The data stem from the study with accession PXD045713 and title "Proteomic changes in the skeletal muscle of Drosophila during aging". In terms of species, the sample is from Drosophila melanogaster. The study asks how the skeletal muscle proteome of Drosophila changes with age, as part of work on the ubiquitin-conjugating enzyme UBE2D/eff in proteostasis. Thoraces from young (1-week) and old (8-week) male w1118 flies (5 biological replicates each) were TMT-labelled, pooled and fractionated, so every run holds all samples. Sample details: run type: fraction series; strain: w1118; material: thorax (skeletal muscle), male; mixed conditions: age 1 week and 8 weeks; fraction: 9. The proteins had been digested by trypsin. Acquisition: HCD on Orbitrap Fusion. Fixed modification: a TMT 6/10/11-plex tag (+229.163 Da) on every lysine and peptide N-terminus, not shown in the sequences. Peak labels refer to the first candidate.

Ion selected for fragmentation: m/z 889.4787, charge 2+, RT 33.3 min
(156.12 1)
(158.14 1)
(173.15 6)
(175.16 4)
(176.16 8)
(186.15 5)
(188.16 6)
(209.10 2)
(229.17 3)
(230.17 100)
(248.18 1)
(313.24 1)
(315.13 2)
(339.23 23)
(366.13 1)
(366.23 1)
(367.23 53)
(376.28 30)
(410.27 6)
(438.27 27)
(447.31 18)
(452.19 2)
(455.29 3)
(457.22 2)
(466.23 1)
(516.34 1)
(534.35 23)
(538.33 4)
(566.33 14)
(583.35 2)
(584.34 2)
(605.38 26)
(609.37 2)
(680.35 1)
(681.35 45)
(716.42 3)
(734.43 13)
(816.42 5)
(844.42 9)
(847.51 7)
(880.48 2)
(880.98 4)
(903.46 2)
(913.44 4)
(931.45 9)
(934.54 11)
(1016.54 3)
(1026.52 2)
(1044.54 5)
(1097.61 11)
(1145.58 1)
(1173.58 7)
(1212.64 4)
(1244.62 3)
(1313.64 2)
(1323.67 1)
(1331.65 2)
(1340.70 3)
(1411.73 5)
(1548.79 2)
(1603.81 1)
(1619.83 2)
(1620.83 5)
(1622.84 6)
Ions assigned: cleaved tag at 230.17, int(AQD) at 315.13, a1 at 339.23, int(DYS) at 366.13, b1 at 367.23, y1 at 376.28, a2 at 410.27, b2 at 438.27, y2 at 447.31, b6-H2O^2+ at 457.22, b6^2+ at 466.23, y3-H2O at 516.34, y3 at 534.35, a3 at 538.33, b3 at 566.33, y4 at 605.38, b4 at 681.35, y5-H2O at 716.42, y5 at 734.43, a5 at 816.42, b5 at 844.42, y6 at 847.51, parent-H2O^2+ at 880.48, parent-NH3^2+ at 880.98, a6 at 903.46, b6-H2O at 913.44, b6 at 931.45, y7 at 934.54, a7 at 1016.54, b7-H2O at 1026.52, b7 at 1044.54, y8 at 1097.61, a8 at 1145.58, b8 at 1173.58, y9 at 1212.64, b9 at 1244.62, b10-H2O at 1313.64, y10-NH3 at 1323.67, b10 at 1331.65, y10 at 1340.70, y11 at 1411.73
Best hit: HAQDYSLEASAK
Reliability: 0.99
Mods: only the fixed ones
Chemical formula: C72[13C]8H126N18[15N]2O25
Monoisotopic mass: 1776.9412 Da
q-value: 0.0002
Taxon: Drosophila melanogaster
Measured neutral mass: 1776.943 Da
Order not fixed by the main ion series: none